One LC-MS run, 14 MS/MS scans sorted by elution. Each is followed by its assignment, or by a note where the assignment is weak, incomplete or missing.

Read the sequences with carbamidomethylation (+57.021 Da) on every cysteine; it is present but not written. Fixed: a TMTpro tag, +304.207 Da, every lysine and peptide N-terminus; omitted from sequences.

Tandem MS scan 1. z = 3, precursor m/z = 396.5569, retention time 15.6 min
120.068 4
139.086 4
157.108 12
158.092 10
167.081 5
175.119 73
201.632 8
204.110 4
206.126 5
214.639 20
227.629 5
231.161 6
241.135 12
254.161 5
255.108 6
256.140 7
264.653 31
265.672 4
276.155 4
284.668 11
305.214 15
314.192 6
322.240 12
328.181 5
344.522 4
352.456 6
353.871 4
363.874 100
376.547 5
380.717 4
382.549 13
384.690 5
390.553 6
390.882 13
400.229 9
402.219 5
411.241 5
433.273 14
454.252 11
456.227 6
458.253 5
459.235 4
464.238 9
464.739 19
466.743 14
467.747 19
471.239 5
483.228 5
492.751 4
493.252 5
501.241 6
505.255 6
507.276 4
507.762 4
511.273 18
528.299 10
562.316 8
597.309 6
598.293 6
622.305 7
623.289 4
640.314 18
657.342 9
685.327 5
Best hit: RSPDRD(-h2o)R (prob. 70%); alternatively RS(-h2o)PDRDR (prob. 5%)
Interpreted peaks under the best match:
y1	175.12
y5	640.31
b1(2+)	231.16
b4(2+)	380.72
b6(2+)	507.28
y1-H2O	157.11
y1-NH3	158.09
y2-NH3	255.11
y5-H2O	622.31
y5-NH3	623.29
b2-H2O(2+)	265.67
precursor-H2O(3+)	390.55
precursor-NH3(3+)	390.88
whole tag	305.21

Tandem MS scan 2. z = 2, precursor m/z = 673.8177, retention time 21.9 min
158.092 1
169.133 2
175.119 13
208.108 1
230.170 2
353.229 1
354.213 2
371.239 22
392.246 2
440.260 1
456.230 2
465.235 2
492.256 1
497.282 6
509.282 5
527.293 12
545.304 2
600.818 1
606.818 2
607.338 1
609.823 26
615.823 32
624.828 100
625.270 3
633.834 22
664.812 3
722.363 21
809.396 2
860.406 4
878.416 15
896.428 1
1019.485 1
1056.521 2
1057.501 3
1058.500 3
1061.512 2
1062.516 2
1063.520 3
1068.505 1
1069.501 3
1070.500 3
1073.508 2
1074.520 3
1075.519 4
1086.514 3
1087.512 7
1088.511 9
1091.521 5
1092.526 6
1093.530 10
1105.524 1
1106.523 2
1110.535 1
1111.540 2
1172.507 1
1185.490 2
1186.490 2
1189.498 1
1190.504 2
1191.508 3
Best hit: SSQDSS(ph)PVR (prob. 98%)
Formula: C45[13C]7H89N14[15N]2O23P | Precursor mass error: +0.7 ppm
Interpreted peaks:
y1	175.12
y3	371.24
y5	625.27
b1	392.25
b3	607.34
b4	722.36
b5	809.40
b8	1172.51
y1-NH3	158.09
y3-H2O	353.23
y3-NH3	354.21
y4-H3PO4	440.26
y5-H3PO4	527.29
b6-H3PO4	878.42
precursor-H3PO4(2+)	624.83
precursor-H2O(2+)	664.81

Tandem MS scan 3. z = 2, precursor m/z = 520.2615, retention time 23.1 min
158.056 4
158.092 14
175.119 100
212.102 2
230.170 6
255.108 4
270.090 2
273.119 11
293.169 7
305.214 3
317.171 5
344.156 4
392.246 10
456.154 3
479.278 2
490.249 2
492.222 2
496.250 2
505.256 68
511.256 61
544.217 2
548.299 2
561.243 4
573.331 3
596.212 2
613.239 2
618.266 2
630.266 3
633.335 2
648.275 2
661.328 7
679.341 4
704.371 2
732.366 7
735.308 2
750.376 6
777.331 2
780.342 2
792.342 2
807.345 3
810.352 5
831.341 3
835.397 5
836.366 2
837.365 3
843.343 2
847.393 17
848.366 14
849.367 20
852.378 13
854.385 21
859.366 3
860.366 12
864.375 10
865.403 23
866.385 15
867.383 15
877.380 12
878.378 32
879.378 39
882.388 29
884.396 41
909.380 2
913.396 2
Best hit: SSS(-h2o)MADR (prob. 90%)
Formula: C35[13C]7H71N11[15N]2O15S | Precursor mass error: -0.4 ppm | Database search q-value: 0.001
Interpreted peaks:
y1	175.12
y4	492.22
y5	561.24
y6	648.28
b1	392.25
b2	479.28
b3	548.30
b4	679.34
b5	750.38
b6	865.40
y1-NH3	158.09
y2-NH3	273.12
y3-NH3	344.16
y5-NH3	544.22
y6-H2O	630.27
b4-H2O	661.33
b5-H2O	732.37
b6-H2O	847.39
precursor-H2O(2+)	511.26
whole tag	305.21

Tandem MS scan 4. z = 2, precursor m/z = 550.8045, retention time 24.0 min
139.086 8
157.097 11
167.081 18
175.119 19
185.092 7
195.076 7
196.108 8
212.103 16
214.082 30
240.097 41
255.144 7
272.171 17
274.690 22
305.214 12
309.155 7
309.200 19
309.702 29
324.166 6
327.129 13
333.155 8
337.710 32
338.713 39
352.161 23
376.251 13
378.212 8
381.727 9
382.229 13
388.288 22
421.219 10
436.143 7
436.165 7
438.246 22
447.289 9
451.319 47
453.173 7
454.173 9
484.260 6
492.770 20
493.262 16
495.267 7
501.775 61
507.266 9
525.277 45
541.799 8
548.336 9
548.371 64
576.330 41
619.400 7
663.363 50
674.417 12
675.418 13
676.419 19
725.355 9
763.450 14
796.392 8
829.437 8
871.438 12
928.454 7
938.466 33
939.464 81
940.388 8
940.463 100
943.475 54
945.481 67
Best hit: AAESPS(-h2o)PR (prob. 90%)
Formula: C41[13C]7H78N12[15N]2O15 | Precursor mass error: -0.2 ppm | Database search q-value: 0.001
Interpreted peaks:
y1	175.12
y2	272.17
y4	438.25
y5	525.28
y7	725.36
b1	376.25
b2	447.29
b3	576.33
b4	663.36
b6	829.44
y2-NH3	255.14
y3-NH3	324.17
y4-NH3	421.22
y5-H2O	507.27
a3	548.34
precursor-H2O(2+)	541.80
whole tag	305.21

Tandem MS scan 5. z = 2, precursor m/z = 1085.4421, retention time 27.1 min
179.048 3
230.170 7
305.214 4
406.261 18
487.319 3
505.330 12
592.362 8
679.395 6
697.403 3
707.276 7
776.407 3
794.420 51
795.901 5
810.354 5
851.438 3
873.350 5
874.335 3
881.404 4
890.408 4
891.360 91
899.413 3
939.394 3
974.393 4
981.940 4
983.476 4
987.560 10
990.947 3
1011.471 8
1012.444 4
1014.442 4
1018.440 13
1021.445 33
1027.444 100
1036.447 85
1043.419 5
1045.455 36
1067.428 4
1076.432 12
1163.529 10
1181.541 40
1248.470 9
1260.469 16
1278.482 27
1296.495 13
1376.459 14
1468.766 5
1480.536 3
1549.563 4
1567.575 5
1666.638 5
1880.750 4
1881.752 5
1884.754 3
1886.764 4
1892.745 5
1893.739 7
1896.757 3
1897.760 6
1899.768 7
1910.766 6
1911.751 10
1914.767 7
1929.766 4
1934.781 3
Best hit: TVSSDGCST(ph)PSREEGGC (prob. 90%); alternatively TVSSDGCS(ph)TPSREEGGC (prob. 10%)
Formula: C74[13C]7H134N23[15N]2O38PS2 | Precursor mass error: +0.9 ppm | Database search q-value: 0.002
Interpreted peaks under the best match:
y1	179.05
y6	707.28
y8	891.36
y12	1376.46
b1	406.26
b2	505.33
b3	592.36
b4	679.40
b5	794.42
b6	851.44
b7	1011.47
b12(2+)	810.35
b14(2+)	939.39
y8-H2O	873.35
y8-NH3	874.34
y9-H3PO4	974.39
y12-H3PO4	1278.48
y14-H3PO4	1480.54
y15-H3PO4	1567.58
y16-H3PO4	1666.64
b2-H2O	487.32
b5-H2O	776.41
b9-H3PO4	1181.54
b14-H3PO4(2+)	890.41
a7	983.48
precursor-H3PO4(2+)	1036.45
precursor-H2O(2+)	1076.43
whole tag	305.21

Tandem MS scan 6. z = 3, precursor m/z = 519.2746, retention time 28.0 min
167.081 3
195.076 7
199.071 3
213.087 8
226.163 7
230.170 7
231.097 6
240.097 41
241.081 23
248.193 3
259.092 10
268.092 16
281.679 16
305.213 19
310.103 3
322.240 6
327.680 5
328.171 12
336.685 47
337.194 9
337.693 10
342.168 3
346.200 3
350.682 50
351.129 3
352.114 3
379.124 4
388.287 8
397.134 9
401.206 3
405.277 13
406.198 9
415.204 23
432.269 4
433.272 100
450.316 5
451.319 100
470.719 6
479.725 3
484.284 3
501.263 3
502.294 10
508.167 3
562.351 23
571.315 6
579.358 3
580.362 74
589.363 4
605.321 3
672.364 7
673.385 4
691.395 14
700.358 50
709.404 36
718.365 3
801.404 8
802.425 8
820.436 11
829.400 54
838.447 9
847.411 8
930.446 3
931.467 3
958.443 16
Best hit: QS(-h2o)SEEEEK (prob. 85%)
Formula: C53[13C]14H108N12[15N]4O25 | Precursor mass error: -0.2 ppm | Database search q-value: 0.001
Interpreted peaks:
y1	451.32
y1(2+)	226.16
y2	580.36
y3	709.40
y4	838.45
b1	433.27
b2	502.29
b4	718.37
b5	847.41
y2-H2O	562.35
y2-H2O(2+)	281.68
y3-H2O	691.40
y3-H2O(2+)	346.20
y4-H2O	820.44
b2-H2O	484.28
b3-H2O	571.32
b4-H2O	700.36
b5-H2O	829.40
b6-H2O	958.44
a1	405.28
internal EE-CO	231.10
internal EE-H2O	241.08
internal EE	259.09
whole tag	305.21

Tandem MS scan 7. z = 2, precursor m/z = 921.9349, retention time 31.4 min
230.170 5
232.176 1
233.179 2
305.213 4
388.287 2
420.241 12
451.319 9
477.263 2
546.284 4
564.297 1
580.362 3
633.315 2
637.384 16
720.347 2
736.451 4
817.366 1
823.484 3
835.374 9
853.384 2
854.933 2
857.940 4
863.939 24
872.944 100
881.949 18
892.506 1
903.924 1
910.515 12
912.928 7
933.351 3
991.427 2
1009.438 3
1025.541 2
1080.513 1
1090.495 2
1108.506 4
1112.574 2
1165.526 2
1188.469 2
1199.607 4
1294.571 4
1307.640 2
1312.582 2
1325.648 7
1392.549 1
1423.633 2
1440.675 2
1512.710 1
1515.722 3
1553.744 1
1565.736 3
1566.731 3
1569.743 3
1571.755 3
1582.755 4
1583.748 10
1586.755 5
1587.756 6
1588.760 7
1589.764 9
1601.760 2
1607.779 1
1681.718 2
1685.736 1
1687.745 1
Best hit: N(deam)GS(ph)SSDSSVGEK (prob. 90%)
Formula: C59[13C]14H122N15[15N]4O33P | Precursor mass error: +0.6 ppm
Interpreted peaks:
y1	451.32
y2	580.36
y3	637.38
y4	736.45
y5	823.48
y6	910.52
y7	1025.54
y8	1112.57
y9	1199.61
y11	1423.63
b1	420.24
b2	477.26
b6	933.35
b11	1392.55
y6-H2O	892.51
y11-H3PO4	1325.65
b3-H3PO4	546.28
b4-H3PO4	633.32
b5-H3PO4	720.35
b6-H3PO4	835.37
b8-H3PO4	1009.44
b9-H3PO4	1108.51
b9-H2O	1188.47
b10-H3PO4	1165.53
b11-H3PO4	1294.57
precursor-H3PO4(2+)	872.94
precursor-H2O(2+)	912.93
whole tag	305.21

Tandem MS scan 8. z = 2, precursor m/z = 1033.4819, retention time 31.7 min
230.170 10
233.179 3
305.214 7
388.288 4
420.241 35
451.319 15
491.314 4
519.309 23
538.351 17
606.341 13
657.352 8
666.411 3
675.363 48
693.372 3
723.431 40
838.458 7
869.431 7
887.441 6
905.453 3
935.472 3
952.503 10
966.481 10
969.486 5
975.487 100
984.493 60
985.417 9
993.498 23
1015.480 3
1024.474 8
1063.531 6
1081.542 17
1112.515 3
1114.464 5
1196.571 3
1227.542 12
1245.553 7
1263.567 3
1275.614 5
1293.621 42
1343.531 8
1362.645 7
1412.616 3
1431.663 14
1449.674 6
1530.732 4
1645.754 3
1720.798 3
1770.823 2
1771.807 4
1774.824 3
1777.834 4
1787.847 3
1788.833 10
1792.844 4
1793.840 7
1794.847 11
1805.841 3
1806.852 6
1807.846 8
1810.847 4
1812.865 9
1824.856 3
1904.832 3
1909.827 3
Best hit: DVSS(ph)PDENN(deam)GQSK (prob. 90%)
Formula: C69[13C]14H135N18[15N]4O36P | Precursor mass error: -0.3 ppm
Interpreted peaks:
y1	451.32
y2	538.35
y3	666.41
y4	723.43
y5	838.46
y6	952.50
y7	1081.54
y8	1196.57
y9	1293.62
b1	420.24
b2	519.31
b3	606.34
b6	985.42
b7	1114.46
b9	1343.53
y6-NH3	935.47
y7-H2O	1063.53
y9-H2O	1275.61
y10-H3PO4	1362.65
y11-H3PO4	1449.67
b4-H3PO4	675.36
b6-H3PO4	887.44
b9-H3PO4	1245.55
a2	491.31
precursor-H3PO4(2+)	984.49
precursor-H2O(2+)	1024.47
whole tag	305.21

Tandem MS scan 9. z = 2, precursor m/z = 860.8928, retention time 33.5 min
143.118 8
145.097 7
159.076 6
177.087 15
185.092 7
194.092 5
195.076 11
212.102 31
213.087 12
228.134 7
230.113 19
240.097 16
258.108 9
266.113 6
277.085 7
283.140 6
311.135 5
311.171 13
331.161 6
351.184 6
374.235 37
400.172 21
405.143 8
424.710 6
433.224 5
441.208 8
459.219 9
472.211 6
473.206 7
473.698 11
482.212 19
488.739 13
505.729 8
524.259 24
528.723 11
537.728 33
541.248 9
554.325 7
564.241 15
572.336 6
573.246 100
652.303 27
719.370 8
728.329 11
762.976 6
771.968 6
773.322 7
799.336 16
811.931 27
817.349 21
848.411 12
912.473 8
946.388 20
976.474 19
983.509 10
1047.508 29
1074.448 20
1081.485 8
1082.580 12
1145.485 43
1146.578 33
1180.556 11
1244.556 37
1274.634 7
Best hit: S(ph)PTM(ox)EQAVQTASA (prob. 99%)
Formula: C61[13C]7H115N16[15N]2O29PS | Precursor mass error: -0.0 ppm | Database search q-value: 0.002
Interpreted peaks:
y2	177.09
b1	472.21
b4	817.35
b5	946.39
b6	1074.45
b7	1145.49
b8	1244.56
y2-H2O	159.08
y3-H2O	230.11
y4-H2O	331.16
y5-H2O	459.22
b3-H3PO4	572.34
b3-H2O	652.30
b4-H3PO4	719.37
b4-H2O	799.34
b5-H3PO4	848.41
b6-H3PO4	976.47
b7-H3PO4	1047.51
b7-CH4SO	1081.49
b8-H3PO4	1146.58
b8-CH4SO	1180.56
b9-H3PO4	1274.63
internal M(ox)EQ	405.14

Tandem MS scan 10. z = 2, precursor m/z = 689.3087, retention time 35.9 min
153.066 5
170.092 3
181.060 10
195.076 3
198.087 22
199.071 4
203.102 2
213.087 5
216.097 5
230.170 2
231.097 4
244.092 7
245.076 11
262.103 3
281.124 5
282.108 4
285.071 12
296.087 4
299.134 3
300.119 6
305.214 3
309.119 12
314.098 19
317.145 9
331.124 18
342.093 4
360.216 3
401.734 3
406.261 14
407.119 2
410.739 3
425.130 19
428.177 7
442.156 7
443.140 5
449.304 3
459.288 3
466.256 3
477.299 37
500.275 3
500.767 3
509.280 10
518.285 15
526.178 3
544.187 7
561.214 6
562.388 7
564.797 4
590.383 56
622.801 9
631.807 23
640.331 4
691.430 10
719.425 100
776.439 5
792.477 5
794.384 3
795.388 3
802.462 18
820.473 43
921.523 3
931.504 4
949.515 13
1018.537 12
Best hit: TALETES(ph)QD (prob. 99%)
Formula: C47[13C]7H90N11[15N]2O26P | Precursor mass error: -0.3 ppm | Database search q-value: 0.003
Interpreted peaks:
y2	262.10
b1	406.26
b2	477.30
b3	590.38
b4	719.43
b5	820.47
b6	949.52
y2-H2O	244.09
y2-NH3	245.08
y3-H3PO4	331.12
y5-H3PO4	561.21
b2-H2O	459.29
b5-H2O	802.46
b6-H2O	931.50
b7-H3PO4	1018.54
a2	449.30
a3	562.39
a4	691.43
a5	792.48
a6	921.52
internal ET-CO	203.10
internal ET-H2O	213.09
internal ET	231.10
whole tag	305.21

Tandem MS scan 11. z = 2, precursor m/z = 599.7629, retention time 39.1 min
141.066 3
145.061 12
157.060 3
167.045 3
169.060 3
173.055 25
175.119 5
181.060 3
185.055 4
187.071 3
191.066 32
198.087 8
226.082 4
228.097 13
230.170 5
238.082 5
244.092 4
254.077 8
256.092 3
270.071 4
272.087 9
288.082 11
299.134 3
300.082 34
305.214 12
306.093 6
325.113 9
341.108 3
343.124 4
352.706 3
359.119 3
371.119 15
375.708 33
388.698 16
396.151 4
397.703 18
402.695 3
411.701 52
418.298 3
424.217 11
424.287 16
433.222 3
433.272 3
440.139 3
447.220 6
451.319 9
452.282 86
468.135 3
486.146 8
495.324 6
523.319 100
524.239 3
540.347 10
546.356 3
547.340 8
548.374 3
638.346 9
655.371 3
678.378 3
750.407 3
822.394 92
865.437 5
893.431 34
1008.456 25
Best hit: FADS(-h2o)DADGD (prob. 85%)
Formula: C44[13C]7H72N10[15N]2O21 | Precursor mass error: +0.2 ppm | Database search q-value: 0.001
Interpreted peaks:
y2	191.07
y3	306.09
b1	452.28
b2	523.32
b3	638.35
b5	822.39
b6	893.43
b7	1008.46
y2-H2O	173.06
y3-H2O	288.08
y4-H2O	359.12
a1	424.29
a2	495.32
a6	865.44
internal DS(-h2o)-CO	157.06
internal DS(-h2o)-H2O	167.05
internal DS(-h2o)	185.06
internal AD	187.07
internal ADS(-h2o)-H2O	238.08
internal ADG	244.09
internal ADS(-h2o)	256.09
internal DS(-h2o)D	300.08
internal ADS(-h2o)D	371.12
whole tag	305.21

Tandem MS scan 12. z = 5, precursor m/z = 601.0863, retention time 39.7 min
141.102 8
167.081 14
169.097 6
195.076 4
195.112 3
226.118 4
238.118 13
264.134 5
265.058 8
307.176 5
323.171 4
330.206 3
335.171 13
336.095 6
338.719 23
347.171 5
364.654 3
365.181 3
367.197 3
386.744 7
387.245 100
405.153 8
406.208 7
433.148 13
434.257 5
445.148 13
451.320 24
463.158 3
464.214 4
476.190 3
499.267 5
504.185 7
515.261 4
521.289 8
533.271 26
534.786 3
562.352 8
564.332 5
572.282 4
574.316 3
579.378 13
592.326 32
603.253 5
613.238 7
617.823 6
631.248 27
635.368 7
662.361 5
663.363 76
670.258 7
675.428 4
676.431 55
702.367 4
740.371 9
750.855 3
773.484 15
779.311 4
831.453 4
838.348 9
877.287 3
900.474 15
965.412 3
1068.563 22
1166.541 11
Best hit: ESAAPAS(ph)PAPS(ph)PAPSPT(ph)PAPPQK (prob. 50%); alternatively ESAAPAS(ph)PAPS(ph)PAPS(ph)PTPAPPQK (prob. 45%)
Interpreted peaks under the best match:
y1	451.32
y2	579.38
y3	676.43
y3(2+)	338.72
y4	773.48
y4(2+)	387.25
y10(2+)	702.37
b1	434.26
b2	521.29
b3	592.33
b4	663.36
b6	831.45
b9	1166.54
y2-NH3	562.35
y3-NH3(2+)	330.21
b3-H2O	574.32
b7-H3PO4	900.47
b9-H3PO4	1068.56
a3	564.33
a4	635.37
internal AP-CO	141.10
internal AP	169.10
internal PP	195.11
internal PQ	226.12
internal S(ph)P	265.06
internal PPQ	323.17
internal PAS(ph)	336.10
internal PAS(ph)P	433.15
internal PSPT(ph)	463.16
internal PAS(ph)PA	504.19
internal PAPSPT(ph)	631.25

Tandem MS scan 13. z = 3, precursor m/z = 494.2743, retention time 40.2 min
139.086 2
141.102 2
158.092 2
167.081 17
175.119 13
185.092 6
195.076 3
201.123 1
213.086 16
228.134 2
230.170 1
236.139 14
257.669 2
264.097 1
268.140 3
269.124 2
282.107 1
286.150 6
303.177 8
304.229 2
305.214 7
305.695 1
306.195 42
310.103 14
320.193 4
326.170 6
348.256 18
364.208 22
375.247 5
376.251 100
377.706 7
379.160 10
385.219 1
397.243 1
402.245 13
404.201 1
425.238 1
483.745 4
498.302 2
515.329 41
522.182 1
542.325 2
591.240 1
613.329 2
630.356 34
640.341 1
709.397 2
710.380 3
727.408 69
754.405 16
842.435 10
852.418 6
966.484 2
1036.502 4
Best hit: APS(-h2o)PDPDLVQR (prob. 85%)
Formula: C59[13C]7H106N16[15N]2O20 | Precursor mass error: +0.3 ppm | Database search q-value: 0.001
Interpreted peaks:
y1	175.12
y2	303.18
y3	402.25
y4	515.33
y5	630.36
y6	727.41
y6(2+)	364.21
y7	842.44
b1	376.25
b3	542.33
b5	754.41
b7	966.48
y1-NH3	158.09
y2-NH3	286.15
y3-NH3	385.22
y4-NH3	498.30
y5-NH3	613.33
y6-H2O	709.40
y6-NH3	710.38
a1	348.26
internal PS(-h2o)-CO	139.09
internal PS(-h2o)	167.08
internal PD-CO	185.09
internal PD	213.09
internal VQ	228.13
internal S(-h2o)PD-H2O	264.10
internal S(-h2o)PD	282.11
internal PDL	326.17
internal PS(-h2o)PD	379.16
internal PDLV	425.24
internal PS(-h2o)PDPD	591.24
whole tag	305.21

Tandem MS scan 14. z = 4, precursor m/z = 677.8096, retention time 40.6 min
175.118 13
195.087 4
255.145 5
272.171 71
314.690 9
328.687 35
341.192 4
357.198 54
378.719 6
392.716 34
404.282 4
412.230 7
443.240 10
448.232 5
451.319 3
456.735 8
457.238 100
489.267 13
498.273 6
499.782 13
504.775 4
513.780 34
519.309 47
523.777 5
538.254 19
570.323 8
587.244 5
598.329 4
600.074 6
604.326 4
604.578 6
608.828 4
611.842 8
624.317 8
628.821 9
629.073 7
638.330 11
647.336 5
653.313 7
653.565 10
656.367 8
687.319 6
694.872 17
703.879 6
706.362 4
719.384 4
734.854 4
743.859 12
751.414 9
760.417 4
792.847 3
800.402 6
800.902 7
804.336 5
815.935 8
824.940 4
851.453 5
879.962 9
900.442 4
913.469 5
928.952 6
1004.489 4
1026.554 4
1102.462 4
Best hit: VDHGAEIITQS(ph)PGRS(ph)SVAS(ph)PR (prob. 55%); alternatively VDHGAEIIT(ph)QSPGRS(ph)SVAS(ph)PR (prob. 30%); alternatively VDHGAEIITQS(ph)PGRSS(ph)VAS(ph)PR (prob. 10%)
Interpreted peaks under the best match:
y1	175.12
y2	272.17
y10(2+)	587.24
b1	404.28
b2	519.31
b3	656.37
b3(2+)	328.69
b4(2+)	357.20
b5(2+)	392.72
b6	913.47
b6(2+)	457.24
b7	1026.55
b7(2+)	513.78
b8(2+)	570.32
y2-NH3	255.15
y3-H3PO4	341.19
y4-H3PO4	412.23
y6-H3PO4	598.33
y10-H3PO4(2+)	538.25
y14-H3PO4(2+)	792.85
b6-H2O(2+)	448.23
b7-H2O(2+)	504.78
b9-H2O(2+)	611.84
b11-H3PO4(2+)	719.38
precursor-H3PO4(4+)	653.31
internal HG	195.09
precursor-H3PO4(4+) 13C	653.57

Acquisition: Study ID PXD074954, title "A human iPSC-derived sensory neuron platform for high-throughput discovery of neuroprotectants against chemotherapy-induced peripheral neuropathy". The sample analysed here came from Homo sapiens. Experimental condition: run type: fraction series; extract: Fe-NTA phosphopeptide enrichment; fraction: 7. Enzyme used for proteolysis: trypsin. Note that the data were acquired on Orbitrap Ascend with HCD fragmentation.